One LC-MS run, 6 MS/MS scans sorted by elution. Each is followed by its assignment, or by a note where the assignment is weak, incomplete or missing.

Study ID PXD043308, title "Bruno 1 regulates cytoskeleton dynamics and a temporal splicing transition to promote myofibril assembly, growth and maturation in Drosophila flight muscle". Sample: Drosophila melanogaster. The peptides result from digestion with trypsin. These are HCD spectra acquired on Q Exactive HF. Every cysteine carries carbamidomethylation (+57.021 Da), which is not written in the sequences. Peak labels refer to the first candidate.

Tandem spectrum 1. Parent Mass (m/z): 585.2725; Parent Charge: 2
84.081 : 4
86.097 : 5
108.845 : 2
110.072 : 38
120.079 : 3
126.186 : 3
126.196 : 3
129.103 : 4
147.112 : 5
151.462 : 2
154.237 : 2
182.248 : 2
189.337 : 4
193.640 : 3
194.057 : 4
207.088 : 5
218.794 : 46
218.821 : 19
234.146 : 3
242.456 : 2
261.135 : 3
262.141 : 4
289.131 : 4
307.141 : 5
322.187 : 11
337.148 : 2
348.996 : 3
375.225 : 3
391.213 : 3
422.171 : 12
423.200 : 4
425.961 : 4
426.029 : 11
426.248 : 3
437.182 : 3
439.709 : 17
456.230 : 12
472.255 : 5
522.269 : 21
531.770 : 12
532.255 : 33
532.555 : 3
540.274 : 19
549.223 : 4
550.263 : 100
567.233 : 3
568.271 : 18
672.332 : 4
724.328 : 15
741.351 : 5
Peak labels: no assignments
Peptide: not identified

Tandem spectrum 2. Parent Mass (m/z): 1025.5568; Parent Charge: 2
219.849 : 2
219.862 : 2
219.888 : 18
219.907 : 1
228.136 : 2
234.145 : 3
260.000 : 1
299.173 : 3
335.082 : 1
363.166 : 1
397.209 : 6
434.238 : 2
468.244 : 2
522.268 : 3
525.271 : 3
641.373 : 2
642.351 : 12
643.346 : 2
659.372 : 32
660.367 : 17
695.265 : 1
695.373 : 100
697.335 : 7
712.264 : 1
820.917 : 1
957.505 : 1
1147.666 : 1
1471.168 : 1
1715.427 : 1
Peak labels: no assignments
Peptide: not identified

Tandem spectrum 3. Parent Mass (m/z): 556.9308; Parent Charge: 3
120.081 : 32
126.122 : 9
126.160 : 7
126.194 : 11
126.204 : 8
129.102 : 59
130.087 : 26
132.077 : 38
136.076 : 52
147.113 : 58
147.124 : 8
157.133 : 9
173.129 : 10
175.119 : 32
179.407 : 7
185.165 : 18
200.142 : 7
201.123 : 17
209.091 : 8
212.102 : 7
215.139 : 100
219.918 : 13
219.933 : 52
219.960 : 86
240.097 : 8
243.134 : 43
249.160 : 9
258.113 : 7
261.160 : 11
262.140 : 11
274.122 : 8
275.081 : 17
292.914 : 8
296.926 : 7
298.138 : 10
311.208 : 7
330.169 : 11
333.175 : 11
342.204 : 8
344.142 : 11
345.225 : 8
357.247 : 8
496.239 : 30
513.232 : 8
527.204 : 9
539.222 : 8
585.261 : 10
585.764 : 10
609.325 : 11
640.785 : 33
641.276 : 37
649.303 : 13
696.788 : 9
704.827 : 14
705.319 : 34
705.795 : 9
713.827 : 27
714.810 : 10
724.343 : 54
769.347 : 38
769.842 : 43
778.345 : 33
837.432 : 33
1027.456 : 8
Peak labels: no assignments
Peptide: unassigned

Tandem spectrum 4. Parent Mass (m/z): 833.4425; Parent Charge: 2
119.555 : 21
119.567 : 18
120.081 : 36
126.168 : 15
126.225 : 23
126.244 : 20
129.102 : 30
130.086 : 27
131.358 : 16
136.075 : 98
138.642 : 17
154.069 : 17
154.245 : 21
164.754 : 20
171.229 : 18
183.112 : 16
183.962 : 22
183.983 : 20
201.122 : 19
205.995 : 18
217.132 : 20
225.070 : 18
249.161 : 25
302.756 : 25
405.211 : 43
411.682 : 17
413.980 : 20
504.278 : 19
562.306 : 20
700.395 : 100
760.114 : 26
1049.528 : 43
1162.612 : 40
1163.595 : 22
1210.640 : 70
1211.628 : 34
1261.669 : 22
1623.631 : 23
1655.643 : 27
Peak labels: 700.395 = y6; 1049.528 = y9 +FSD; 1162.612 = y10 +I; 1261.669 = y11 +V; 405.211 = b3 +YLQ; 504.278 = b4 +V; 249.161 = a2; 120.081 = Imm-F; 136.075 = Imm-Y
Peptide: YLQVIFSDPLDSIR
Confidence: 75%
Alternative assignments: none close

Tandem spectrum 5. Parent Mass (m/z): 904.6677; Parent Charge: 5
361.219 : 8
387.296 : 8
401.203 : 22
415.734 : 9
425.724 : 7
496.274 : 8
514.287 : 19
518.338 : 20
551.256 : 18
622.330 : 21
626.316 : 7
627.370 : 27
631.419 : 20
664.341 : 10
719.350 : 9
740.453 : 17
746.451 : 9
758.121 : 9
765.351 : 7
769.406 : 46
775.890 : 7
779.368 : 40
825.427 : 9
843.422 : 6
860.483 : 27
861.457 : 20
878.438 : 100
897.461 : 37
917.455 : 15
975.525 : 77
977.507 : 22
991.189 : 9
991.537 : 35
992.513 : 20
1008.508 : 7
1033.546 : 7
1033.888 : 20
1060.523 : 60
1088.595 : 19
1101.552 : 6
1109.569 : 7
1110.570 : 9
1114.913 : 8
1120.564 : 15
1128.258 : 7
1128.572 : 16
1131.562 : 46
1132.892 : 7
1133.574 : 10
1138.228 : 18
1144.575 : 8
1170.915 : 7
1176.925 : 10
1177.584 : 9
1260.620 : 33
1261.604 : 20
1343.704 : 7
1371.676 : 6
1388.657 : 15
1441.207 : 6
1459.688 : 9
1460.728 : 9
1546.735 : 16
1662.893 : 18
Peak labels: no assignments
Peptide: no peptide assigned

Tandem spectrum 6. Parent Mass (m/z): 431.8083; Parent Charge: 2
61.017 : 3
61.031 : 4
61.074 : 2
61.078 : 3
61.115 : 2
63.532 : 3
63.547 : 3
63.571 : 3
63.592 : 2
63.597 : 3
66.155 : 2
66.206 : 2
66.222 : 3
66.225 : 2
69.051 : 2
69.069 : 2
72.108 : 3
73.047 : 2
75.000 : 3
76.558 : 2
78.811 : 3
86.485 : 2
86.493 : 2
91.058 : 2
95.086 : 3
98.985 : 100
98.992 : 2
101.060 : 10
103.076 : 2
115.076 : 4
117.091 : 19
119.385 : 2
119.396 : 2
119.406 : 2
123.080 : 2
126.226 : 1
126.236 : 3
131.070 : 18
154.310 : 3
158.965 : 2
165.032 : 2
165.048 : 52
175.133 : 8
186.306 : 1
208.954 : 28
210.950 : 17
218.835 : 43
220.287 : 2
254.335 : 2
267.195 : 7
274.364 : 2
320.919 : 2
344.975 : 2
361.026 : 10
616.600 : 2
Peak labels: no assignments
Peptide: unknown